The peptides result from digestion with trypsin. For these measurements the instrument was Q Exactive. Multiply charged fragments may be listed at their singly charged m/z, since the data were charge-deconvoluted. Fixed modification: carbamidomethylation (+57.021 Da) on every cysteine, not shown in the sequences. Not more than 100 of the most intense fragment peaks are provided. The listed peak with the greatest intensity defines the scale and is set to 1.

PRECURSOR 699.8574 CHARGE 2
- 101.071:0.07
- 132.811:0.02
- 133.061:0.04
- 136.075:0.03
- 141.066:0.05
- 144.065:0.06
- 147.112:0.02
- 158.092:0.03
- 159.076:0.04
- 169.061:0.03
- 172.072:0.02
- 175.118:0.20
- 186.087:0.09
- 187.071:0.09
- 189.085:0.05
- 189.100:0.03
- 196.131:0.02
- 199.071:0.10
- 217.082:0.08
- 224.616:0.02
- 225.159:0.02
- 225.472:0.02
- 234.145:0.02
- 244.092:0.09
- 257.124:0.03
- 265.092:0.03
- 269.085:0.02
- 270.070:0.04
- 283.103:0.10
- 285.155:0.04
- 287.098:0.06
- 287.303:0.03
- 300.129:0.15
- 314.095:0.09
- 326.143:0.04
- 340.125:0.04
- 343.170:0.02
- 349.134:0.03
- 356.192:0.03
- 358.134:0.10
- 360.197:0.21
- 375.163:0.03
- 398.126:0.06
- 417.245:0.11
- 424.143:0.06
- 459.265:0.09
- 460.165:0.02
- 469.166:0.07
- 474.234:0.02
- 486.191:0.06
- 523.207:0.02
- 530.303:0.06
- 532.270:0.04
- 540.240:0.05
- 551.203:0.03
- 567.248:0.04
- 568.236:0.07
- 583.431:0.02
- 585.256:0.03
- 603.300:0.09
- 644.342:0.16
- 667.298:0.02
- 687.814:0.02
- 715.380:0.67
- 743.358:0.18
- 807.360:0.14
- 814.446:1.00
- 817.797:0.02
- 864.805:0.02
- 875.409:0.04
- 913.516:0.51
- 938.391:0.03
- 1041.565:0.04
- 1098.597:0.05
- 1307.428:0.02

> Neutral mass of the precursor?
First m/z − 1.00728, then × 2: 1397.700 Da.

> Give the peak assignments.
y1 +R 175.12 | y3 +GQ 360.20 | y4 +V 459.27 | y5 +A 530.30 | y6 +N 644.34 | y7 +A 715.38 | y8 +V 814.45 | y9 +V 913.52 | y10 +Q 1041.57 | y11 +G 1098.60 | b2 +AD 187.07 | b4 +NG 358.13 | b5 +Q 486.19 | b6 +V 585.26 | y1-NH3 158.09 | y3-NH3 343.17 | b2-H2O 169.06 | b3-H2O 283.10 | b4-H2O 340.13 | b5-NH3 469.17 | b6-H2O 567.25 | b6-NH3 568.24 | b7-NH3 667.30 | a2 159.08 | internal NG 172.07 | internal GQ 186.09 | internal ANA 257.12 | internal GQV 285.16 | internal DNG 287.10 | internal NGQ 300.13 | internal VANA 356.19 | immonium Q 101.07

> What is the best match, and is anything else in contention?
ADNGQVVANAVGQR
Certainty: 0.99

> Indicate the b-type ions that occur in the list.
b2, b4, b5 and b6.

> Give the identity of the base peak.
That peak, m/z 814.446, is y8: the last 8 residues (VANAVGQR), charge 1+.

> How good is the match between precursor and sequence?
Calc. m/z 699.8578, error -0.6 ppm.

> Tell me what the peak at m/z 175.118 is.
m/z 175.118 is identified as y1, representing the last residue (R), charge 1+.